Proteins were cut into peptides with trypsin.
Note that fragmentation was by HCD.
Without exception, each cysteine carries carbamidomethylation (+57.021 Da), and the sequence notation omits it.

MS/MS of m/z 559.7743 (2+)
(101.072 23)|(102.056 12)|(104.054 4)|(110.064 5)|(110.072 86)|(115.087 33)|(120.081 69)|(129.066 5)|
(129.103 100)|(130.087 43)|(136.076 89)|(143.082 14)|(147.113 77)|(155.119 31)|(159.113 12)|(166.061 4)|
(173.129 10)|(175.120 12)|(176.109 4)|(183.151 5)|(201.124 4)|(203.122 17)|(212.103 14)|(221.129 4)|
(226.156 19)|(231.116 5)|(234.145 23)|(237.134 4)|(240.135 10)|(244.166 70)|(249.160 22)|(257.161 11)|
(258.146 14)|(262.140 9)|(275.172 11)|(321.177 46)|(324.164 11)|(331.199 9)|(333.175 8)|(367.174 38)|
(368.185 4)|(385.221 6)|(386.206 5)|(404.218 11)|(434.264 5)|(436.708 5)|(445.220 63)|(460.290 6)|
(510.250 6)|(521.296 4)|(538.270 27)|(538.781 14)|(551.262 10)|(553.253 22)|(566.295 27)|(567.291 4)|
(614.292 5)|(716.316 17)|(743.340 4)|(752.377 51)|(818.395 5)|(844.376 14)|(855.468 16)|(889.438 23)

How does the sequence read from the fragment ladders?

Neutral mass 1117.534 Da (precursor m/z 559.7743, 2+).

For the y series, read from the C-terminus and start from water plus a proton (19.018):
y1 147.113: +128.095 = K
y2 275.172: +128.059 = Q
y4 566.295: +291.123 = possibly Q + Y (order not shown)
y5 752.377: +186.082 = W
y6 889.438: +137.061 = H
Step from the final y ion to the whole peptide (MH+): 229.10 = possibly Q + T (order not shown)

The b-ion series, read from the N-terminus, with a start of 1.007 (one proton):
b ion 367.174: +366.167 = a stretch of undetermined residues
b ion 553.253: +186.079 = W
b ion 716.316: +163.063 = Y
b ion 844.376: +128.060 = Q
What is left from the last b ion to MH+ less water: 256.15 = possibly K + Q (order not shown)

The steps fix <229.10>HWYQQK, where a mass stands for residues that they leave open.

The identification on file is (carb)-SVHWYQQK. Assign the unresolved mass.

229.10: (carb)-SV, 229.106 by calculation
Whole peptide: calculated 1117.530 Da, measured 1117.534.

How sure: very high, 99%
Explained peaks: 101.072 [imm(Q)] | 110.072 [imm(H)] | 129.103 [y1-H2O] | 130.087 [y1-NH3] | 136.076 [imm(Y)] | 147.113 [y1] | 212.103 [b2-H2O] | 237.134 [internal VH] | 257.161 [y2-H2O] | 258.146 [y2-NH3] | 275.172 [y2] | 367.174 [b3] | 385.221 [y3-H2O] | 386.206 [y3-NH3] | 436.708 [y6-NH3^2] | 445.220 [y6^2] | 551.262 [precursor-NH3^2] | 553.253 [b4] | 566.295 [y4] | 716.316 [b5] | 752.377 [y5] | 844.376 [b6] | 889.438 [y6]